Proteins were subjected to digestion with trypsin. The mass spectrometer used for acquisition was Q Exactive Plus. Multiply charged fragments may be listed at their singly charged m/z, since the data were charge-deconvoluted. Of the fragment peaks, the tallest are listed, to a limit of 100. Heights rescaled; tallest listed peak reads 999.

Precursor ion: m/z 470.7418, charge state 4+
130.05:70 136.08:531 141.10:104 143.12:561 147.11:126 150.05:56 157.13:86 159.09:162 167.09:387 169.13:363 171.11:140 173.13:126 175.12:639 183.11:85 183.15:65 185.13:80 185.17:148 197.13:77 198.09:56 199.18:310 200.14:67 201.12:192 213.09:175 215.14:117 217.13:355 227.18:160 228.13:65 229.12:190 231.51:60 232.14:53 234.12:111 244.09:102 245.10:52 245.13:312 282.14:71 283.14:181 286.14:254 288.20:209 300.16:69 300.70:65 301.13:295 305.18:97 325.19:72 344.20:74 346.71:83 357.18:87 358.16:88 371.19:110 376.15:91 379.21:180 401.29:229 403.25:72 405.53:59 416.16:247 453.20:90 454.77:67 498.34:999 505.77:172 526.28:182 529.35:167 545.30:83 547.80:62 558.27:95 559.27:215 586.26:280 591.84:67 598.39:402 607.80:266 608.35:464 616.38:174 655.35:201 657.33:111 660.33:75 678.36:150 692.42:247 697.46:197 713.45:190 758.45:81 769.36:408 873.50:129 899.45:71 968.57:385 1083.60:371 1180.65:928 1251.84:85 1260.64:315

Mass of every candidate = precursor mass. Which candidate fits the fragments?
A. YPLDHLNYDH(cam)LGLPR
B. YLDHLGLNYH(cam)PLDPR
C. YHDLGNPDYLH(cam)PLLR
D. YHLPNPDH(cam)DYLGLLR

C. Matched b and y ions by option: 1 for A, 1 for B, 13 for C and 4 for D.

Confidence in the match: high, 90%
Annotation: 136.08 [immonium Y], 175.12 [y1], 286.14 [internal-DLG], 288.20 [y2], 301.13 [b2], 346.71 [y5(2+)], 376.15 [internal-PDY], 401.29 [y3], 403.25 [y6(2+)], 416.16 [b3], 498.34 [y4], 558.27 [a5], 586.26 [b5], 692.42 [y5], 968.57 [y7], 1083.60 [y8], 1180.65 [y9]